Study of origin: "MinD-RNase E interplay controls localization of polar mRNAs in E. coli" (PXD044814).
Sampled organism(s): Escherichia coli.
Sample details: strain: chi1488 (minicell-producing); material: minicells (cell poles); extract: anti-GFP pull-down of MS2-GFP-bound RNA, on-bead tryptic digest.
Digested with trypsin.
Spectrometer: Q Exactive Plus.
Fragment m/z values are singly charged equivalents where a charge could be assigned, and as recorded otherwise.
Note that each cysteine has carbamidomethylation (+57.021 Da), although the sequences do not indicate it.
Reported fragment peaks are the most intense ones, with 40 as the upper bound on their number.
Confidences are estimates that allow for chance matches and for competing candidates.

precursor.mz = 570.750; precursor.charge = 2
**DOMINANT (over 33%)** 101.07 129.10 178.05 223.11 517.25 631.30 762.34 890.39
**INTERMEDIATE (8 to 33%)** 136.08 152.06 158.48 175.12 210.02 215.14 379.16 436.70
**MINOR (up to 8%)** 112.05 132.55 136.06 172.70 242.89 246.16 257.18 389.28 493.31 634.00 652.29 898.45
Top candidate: SYQMNPMNR (99%)
Modified residues: none
Share of listed intensity explained: 61%
Bonds covered: 5 of 8
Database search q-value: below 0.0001
Organism: Escherichia coli
Residues the ladder does not order: S1-Y2, P6-N8
Fragment matches: Imm-Q (101.07); Imm-Y (136.08); y1 (175.12); a2 (223.11); b3 (379.16); y4 (517.25); y5 (631.30); y6 (762.34); y7 (890.39)